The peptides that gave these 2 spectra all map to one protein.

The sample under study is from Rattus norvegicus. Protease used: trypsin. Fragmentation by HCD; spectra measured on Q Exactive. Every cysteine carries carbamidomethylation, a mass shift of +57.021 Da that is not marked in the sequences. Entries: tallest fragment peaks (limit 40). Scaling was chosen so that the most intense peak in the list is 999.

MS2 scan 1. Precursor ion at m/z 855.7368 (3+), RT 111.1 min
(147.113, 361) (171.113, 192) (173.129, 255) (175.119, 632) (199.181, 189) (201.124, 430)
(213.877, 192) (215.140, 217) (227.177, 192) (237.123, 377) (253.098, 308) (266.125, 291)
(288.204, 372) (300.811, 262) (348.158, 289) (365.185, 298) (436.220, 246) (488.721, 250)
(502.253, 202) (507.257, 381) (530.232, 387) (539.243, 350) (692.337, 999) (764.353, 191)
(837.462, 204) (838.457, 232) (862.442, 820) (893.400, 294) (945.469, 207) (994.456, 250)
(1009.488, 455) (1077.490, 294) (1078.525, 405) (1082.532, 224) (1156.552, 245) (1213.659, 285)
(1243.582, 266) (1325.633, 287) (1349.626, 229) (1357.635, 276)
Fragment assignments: [(147.11, "y1+ +K"), (365.19, "y2+ +W(diox)"), (436.22, "y3+ +A"), (507.26, "y4+ +A"), (692.34, "y6+ +GQ"), (862.44, "y8+ +GL"), (1009.49, "y9+ +M(ox)"), (1156.55, "y10+ +F"), (1243.58, "y11+ +S"), (1357.64, "y12+ +N"), (266.13, "b2+ +HQ"), (502.25, "b4+ +HV"), (764.35, "b6+ +FD"), (893.40, "b7+ +E"), (994.46, "b8+ +T"), (348.16, "y2-NH3+"), (488.72, "b8-H2O++"), (1077.49, "b9-H2O+"), (539.24, "b9-H2O++"), (171.11, "internal GL"), (215.14, "internal TL")]
Likeliest peptide: HQHVFDETTLNSFM(ox)GLGQAAW(diox)K, probability 0.90

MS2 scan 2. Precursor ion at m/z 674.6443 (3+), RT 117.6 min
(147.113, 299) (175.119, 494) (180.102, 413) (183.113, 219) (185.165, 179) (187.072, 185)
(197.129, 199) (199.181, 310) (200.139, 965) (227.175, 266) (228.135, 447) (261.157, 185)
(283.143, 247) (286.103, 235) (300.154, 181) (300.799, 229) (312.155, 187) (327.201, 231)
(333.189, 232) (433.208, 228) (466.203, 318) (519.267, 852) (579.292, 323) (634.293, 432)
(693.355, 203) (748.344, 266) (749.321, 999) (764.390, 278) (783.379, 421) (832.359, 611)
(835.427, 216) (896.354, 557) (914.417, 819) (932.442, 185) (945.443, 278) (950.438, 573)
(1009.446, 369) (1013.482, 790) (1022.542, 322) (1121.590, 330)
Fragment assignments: [(175.12, "y1+ +R"), (333.19, "y3+ +SA"), (519.27, "y4+ +W"), (634.29, "y5+ +D"), (749.32, "y6+ +N(deam)"), (896.35, "y7+ +M(ox)"), (1009.45, "y8+ +L"), (466.20, "b4+"), (579.29, "b5+ +I"), (783.38, "b7+ +FG"), (914.42, "b8+ +M"), (1013.48, "b9+ +V"), (832.36, "y7-CH4SO+"), (945.44, "y8-CH4SO+"), (261.16, "internal IF")]
Likeliest peptide: AQEHIFGMVLM(ox)N(deam)DWSAR, probability 0.99

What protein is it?
Fumarylacetoacetase (Fah, P25093).

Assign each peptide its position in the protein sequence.
HQHVFDETTLNSFMGLGQAAWK (58-79), AQEHIFGMVLMNDWSAR (221-237).

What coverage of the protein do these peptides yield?
9% of the sequence (39 out of 419 residues).